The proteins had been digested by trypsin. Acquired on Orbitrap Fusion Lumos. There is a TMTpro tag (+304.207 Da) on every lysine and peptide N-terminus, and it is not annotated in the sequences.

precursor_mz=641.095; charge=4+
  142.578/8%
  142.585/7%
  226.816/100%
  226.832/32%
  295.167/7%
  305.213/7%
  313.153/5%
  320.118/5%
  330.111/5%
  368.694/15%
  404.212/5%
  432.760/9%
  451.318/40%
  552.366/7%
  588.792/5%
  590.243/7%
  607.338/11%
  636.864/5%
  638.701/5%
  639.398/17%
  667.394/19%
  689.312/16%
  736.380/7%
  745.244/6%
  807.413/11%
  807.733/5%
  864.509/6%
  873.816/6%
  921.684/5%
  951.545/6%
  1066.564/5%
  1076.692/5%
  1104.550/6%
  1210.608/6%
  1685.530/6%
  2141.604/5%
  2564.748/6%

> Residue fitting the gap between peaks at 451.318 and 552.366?
The gap is 101.048, which matches threonine (T), residue mass 101.048.

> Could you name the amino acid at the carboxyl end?
Lysine (K).

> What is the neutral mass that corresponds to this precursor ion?
Applying (m/z − 1.00728) × 4 yields 2560.351 Da.

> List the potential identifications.
SSQEALDSFLLDSPQSTK
How sure: very high
Runners-up: nothing close

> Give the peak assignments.
305.213: intact tag | 313.153: int(SPQ) | 432.760: y5^2+ | 451.318: y1 | 552.366: y2 | 607.338: b3 | 639.398: y3 | 736.380: b4 | 807.413: b5 | 864.509: y5 | 951.545: y6 | 1066.564: y7 | 1104.550: b8-H2O

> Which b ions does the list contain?
b3, b4 and b5.

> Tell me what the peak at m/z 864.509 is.
mz=864.509; ion=y5; description=the last 5 residues (PQSTK), charge 1+

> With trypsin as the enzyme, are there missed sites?
The peptide contains none.

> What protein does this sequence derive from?
Uncharacterized protein (Bd2846, Q6MJD3), residues 109 to 126.